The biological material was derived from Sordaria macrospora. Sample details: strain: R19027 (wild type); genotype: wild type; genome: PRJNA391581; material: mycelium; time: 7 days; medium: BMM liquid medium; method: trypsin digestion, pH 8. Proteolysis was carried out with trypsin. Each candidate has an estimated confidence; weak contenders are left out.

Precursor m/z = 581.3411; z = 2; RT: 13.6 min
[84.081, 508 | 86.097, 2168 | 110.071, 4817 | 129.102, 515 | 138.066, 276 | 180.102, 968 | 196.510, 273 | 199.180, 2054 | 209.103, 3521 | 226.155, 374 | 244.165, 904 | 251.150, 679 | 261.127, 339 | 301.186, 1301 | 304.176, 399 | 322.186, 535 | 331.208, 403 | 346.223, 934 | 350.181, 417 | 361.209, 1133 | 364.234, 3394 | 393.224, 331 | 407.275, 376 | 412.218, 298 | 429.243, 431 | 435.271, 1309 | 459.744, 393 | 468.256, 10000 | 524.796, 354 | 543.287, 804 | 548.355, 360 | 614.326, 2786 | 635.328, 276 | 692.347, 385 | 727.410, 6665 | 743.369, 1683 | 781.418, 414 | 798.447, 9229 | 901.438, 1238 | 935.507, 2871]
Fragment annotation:
m/z 244.165: y_2
m/z 301.186: y_3
m/z 429.243: y_4
m/z 543.287: y_5
m/z 614.326: y_6
m/z 727.410: y_7
m/z 798.447: y_8
m/z 935.507: y_9
m/z 468.256: y_9^2
m/z 524.796: y_10^2
m/z 364.234: b_3
m/z 435.271: b_4
m/z 548.355: b_5
m/z 129.102: y_1-H2O
m/z 226.155: y_2-H2O
m/z 412.218: y_4-NH3
m/z 781.418: y_8-NH3
m/z 459.744: y_9-NH3^2
m/z 346.223: b_3-H2O
m/z 199.180: a_2
m/z 407.275: a_4
m/z 209.103: int. HA
m/z 251.150: int. IH
m/z 322.186: int. IHA
m/z 393.224: int. HALA
m/z 84.081: immonium K-NH3
m/z 86.097: immonium L/I
m/z 110.071: immonium H
Peptide call: LIHALANQGPK
Probability correct: 99%
Could also be: -
PTMs: none; Formula: C52H88N16O14; Share of listed intensity explained: 88%; Cleavages seen: 9 of 10; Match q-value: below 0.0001; Protein match: Sec39 domain-containing protein (SMACR_04042, A0A8S8ZZ44); Organism: Sordaria macrospora; Measured neutral mass: 1160.668 Da; Order not shown by the fragments: P10-K11